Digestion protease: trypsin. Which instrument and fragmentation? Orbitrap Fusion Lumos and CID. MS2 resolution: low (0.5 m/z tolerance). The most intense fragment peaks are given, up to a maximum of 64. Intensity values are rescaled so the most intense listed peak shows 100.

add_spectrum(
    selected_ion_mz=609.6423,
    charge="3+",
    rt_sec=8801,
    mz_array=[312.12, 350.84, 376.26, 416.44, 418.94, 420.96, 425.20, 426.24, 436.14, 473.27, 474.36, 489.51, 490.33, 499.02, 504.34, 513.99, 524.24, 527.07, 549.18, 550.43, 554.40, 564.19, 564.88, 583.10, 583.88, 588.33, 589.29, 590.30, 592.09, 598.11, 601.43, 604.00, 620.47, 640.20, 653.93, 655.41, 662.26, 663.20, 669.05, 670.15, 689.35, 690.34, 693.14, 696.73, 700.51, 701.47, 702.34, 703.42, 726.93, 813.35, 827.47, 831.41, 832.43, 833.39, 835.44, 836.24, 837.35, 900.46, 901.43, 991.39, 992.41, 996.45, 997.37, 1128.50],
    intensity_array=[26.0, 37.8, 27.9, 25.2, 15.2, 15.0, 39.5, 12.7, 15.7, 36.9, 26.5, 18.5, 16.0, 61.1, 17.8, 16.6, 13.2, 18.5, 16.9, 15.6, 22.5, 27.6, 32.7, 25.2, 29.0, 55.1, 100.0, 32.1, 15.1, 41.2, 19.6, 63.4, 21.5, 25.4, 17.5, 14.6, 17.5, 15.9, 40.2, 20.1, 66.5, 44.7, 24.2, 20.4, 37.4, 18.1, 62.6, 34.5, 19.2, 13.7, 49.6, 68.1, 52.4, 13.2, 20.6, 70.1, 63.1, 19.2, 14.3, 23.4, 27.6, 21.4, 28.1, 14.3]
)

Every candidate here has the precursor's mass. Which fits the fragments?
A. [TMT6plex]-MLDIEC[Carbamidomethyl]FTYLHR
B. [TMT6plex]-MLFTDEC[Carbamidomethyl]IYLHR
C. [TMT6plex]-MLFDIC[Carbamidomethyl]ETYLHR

A fits best. Matches among the b and y ions: 13 for A, 8 for B and 7 for C.

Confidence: 99%
Marked peaks: 589.29: b3; 831.41: b5; 689.35: y5; 604.00: p-H2O+++; 702.34: b4; 499.02: y7++; 588.33: y4; 425.20: y3; 703.42: b4 isotope; 590.30: b3 isotope; 312.12: y2; 991.39: b6; 554.40: y8-H2O++; 620.47: b8++; 996.45: y7; 418.94: y6++; 426.24: y3 isotope